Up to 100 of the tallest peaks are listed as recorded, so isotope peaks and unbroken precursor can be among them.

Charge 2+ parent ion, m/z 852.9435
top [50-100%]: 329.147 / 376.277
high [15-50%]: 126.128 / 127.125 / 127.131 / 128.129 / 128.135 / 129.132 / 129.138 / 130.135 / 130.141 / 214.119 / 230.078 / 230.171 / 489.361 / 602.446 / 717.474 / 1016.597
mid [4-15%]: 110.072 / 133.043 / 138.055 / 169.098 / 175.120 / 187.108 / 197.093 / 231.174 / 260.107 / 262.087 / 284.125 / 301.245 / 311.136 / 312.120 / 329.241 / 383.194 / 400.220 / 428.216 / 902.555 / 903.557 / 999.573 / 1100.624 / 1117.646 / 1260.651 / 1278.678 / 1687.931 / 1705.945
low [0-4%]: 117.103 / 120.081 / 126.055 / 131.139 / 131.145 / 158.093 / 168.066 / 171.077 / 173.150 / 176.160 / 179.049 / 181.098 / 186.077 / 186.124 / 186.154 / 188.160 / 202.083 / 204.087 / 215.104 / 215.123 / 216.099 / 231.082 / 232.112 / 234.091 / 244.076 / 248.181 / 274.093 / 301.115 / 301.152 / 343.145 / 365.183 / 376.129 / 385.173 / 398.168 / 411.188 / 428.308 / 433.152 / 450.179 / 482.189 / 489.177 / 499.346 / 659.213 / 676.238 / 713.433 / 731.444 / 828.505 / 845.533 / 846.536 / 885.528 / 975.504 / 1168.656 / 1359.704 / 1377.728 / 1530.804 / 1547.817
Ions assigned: 376.277 is y1, 489.361 is y2, 602.446 is y3, 717.474 is y4, 845.533 is y5, 902.555 is y6, 1016.597 is y7, 1117.646 is y8, 214.119 is b2, 329.147 is b3, 428.216 is b4, 828.505 is y5-NH3, 885.528 is y6-NH3, 999.573 is y7-NH3, 1100.624 is y8-NH3, 1260.651 is y9-NH3, 197.093 is b2-NH3, 311.136 is b3-H2O, 312.120 is b3-NH3, 411.188 is b4-NH3, 186.124 is a2, 301.152 is a3, 400.220 is a4, 187.108 is int(DV-CO), 202.083 is int(ND-CO), 215.104 is int(DV), 216.099 is int(TN), 230.078 is int(ND), 232.112 is int(VC[Carbamidomethyl]-CO), 234.091 is int(C[Carbamidomethyl]T-CO), 244.076 is int(C[Carbamidomethyl]T-H2O), 260.107 is int(VC[Carbamidomethyl]), 262.087 is int(C[Carbamidomethyl]T), 301.115 is int(GQD), 376.129 is int(C[Carbamidomethyl]TN), 433.152 is int(C[Carbamidomethyl]TNG), 489.177 is int(NDVC[Carbamidomethyl]), 133.043 is imm. C(cam), 230.171 is cleaved tag, 126.128 is tag reporter, 127.125 is tag reporter, 127.131 is tag reporter, 128.129 is tag reporter, 128.135 is tag reporter, 129.132 is tag reporter, 129.138 is tag reporter, 130.135 is tag reporter, 130.141 is tag reporter, 131.139 is tag reporter, 131.145 is tag reporter, 215.123 is b2 13C, 231.082 is int(ND) 13C, 231.174 is cleaved tag 13C
Best match: VNDVC[Carbamidomethyl]TNGQDLIK[TMT6plex]
Assignment confidence: 99%
Modifications: carbamidomethylation on C5 and a TMT 6/10/11-plex tag on K13
Elemental formula: C68[13C]4H122N19[15N]O25S
Precursor mass error: +0.5 ppm
From protein: Spectrin alpha chain, non-erythrocytic 1 (SPTAN1, Q13813)
Position in protein: 1926-1938
Taxon: Homo sapiens
Residues whose order the peaks leave open: V1-N2

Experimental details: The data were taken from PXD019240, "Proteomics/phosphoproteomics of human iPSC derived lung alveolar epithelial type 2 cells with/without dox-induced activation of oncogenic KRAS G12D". Sample: Homo sapiens. Human iPSC-derived alveolar epithelial type 2 cells (iAEC2s) engineered with a doxycycline-inducible oncogenic KRAS G12D cassette were used to model the earliest events of lung adenocarcinoma initiation. Dox-exposed and vehicle-exposed cells were compared by TMT-labelled deep proteomics and phosphoproteomics; all eight samples were pooled in one TMT set, so every run holds both conditions. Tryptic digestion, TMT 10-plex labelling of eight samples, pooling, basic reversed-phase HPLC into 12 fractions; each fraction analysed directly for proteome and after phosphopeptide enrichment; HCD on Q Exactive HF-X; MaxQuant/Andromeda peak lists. Sample conditions: strain: iPSC line with NKX2-1 GFP and SFTPC tdTomato reporters; material: iPSC-derived alveolar epithelial type 2 cells; genotype: doxycycline-inducible KRAS G12D in AAVS1; extract: whole proteome; tmt mix: doxycycline vs vehicle. Proteins were digested with trypsin. The experiment used Q Exactive HF-X as its mass spectrometer. Fragment m/z values are singly charged equivalents where a charge could be assigned, and as recorded otherwise.